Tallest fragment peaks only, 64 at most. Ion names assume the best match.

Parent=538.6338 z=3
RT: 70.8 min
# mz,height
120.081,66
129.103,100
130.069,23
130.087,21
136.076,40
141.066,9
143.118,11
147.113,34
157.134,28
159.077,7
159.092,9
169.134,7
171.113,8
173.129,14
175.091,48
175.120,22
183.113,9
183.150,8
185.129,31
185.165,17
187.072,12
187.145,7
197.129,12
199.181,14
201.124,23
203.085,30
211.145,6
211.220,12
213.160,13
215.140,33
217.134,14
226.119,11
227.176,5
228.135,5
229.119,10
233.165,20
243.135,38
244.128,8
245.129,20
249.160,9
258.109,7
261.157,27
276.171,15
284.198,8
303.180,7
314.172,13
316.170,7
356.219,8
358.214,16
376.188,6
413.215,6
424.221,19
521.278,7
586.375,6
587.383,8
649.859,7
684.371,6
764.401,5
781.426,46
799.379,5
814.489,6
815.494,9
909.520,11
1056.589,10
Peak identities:
147.11  y1
261.16  y2
424.22  y3
684.37  y5
781.43  y6
909.52  y7
1056.59  y8
649.86  y10 2+
203.09  b2
316.17  b3
129.10  y1-H2O
130.09  y1-NH3
244.13  y2-NH3
764.40  y6-NH3
175.09  a2
314.17  ALE internal
356.22  LEL internal
358.21  PFI internal
521.28  PFIY internal
120.08  Imm-F
136.08  Imm-Y
Peptide: MALELFKPFIYNK [99%]
Molecular formula: C79H120N16O18S
Precursor error: +6.7 ppm
Backbone bonds with an ion: 9 of 12
Order not fixed by the main ion series: M1-A2, E4-L5, F9-I10

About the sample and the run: enzyme=trypsin. Spectra from Q Exactive HF, fragmentation method HCD.